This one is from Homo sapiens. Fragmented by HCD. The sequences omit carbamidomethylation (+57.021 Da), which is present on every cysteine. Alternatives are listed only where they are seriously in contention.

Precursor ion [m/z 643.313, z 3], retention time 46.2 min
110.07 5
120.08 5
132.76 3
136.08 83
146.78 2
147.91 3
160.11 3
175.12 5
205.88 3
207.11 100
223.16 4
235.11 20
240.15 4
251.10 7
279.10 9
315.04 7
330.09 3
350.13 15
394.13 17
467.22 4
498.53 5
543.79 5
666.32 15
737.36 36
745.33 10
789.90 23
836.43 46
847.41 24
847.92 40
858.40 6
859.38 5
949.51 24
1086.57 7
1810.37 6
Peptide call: AYDYDLTHIVAAYQER 0.98
Modifications: none | Calculated mass: 1926.9112 Da | Share of listed intensity explained: 88% | Protein: Transmembrane protein 231 (TMEM231, Q9H6L2) | Position in protein: 205-220 | Organism: Homo sapiens | Observed mass: 1926.917 Da | Stretches of unproven order: A1-Y2, Y4-T7, A12-E15
Identified fragments: {"175.12": "y1", "666.32": "y5", "737.36": "y6", "836.43": "y7", "949.51": "y8", "1086.57": "y9", "543.79": "y9^2", "789.90": "y13^2", "847.41": "y14^2", "235.11": "b2", "350.13": "b3", "207.11": "a2", "251.10": "int YD-CO", "279.10": "int YD", "394.13": "int DYD", "467.22": "int DLTH", "110.07": "Imm-H", "136.08": "Imm-Y", "847.92": "y14^2+i"}